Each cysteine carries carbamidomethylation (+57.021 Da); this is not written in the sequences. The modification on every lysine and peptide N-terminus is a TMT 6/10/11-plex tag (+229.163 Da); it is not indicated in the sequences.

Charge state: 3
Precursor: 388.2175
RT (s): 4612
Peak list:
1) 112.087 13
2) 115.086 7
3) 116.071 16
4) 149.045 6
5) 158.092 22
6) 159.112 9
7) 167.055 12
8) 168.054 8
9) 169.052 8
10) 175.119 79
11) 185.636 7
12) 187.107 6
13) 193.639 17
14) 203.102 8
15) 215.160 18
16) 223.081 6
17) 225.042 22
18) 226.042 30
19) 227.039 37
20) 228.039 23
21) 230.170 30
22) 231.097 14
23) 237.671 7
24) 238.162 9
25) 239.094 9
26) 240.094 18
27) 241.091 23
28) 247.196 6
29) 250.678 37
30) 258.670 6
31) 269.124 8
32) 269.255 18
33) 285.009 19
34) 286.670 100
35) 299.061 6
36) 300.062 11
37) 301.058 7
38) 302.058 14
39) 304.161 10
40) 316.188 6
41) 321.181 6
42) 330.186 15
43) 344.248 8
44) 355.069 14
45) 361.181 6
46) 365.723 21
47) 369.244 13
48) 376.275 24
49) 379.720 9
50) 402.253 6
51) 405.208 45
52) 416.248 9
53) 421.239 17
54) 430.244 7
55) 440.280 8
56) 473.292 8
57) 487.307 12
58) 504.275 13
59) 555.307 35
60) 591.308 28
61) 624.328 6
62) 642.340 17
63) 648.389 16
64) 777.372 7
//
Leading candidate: RADSVTER - 99%
Elemental formula: C44[13C]4H84N15[15N]O17
Backbone bonds with an ion: 6 of 7
Measured neutral mass: 1161.631 Da
Residues whose order the peaks leave open: A2-D3
Peaks accounted for:
m/z 112.087: imm. R-NH3
m/z 158.092: y1-NH3
m/z 159.112: internal SV-CO
m/z 175.119: y1
m/z 187.107: internal SV
m/z 193.639: b1^2
m/z 203.102: internal TE-CO
m/z 230.170: tag ion
m/z 231.097: internal TE
m/z 286.670: b3^2
m/z 304.161: y2
m/z 321.181: b4-H2O^2
m/z 330.186: b4^2
m/z 379.720: b5^2
m/z 405.208: y3
m/z 421.239: b6-H2O^2
m/z 430.244: b6^2
m/z 440.280: b2-NH3
m/z 504.275: y4
m/z 555.307: b3-NH3
m/z 591.308: y5
m/z 642.340: b4-NH3
m/z 777.372: y7

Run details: The sample analysed here came from Chlamydomonas reinhardtii. The sample: method: TMT 6-plex, Q Exactive Plus. The digesting enzyme was trypsin. Fragmentation was carried out by HCD.